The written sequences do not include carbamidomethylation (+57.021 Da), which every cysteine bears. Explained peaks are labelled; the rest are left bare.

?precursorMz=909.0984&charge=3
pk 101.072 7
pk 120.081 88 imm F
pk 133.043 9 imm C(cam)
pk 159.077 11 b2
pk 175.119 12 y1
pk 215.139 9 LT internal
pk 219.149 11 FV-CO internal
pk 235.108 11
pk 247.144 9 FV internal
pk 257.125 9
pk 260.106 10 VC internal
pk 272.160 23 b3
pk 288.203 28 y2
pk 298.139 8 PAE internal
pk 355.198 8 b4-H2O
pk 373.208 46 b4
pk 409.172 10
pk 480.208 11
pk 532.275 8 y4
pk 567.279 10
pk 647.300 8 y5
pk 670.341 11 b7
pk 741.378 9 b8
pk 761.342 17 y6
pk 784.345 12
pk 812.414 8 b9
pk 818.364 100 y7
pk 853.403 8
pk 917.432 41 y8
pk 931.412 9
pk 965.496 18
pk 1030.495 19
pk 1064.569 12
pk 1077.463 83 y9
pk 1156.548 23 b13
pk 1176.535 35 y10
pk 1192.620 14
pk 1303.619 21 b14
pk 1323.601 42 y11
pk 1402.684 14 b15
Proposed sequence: SALTPAEAATGADFVFVCVGNDEDLR
Confidence in the match: 99%
Modified residues: only the fixed ones
Monoisotopic mass: 2724.2701 Da
Intensity explained: 82%
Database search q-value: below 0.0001

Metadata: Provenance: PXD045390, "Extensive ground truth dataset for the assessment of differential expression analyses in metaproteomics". Digestion: trypsin. MS2 spectra: HCD, acquired on Orbitrap Exploris 480.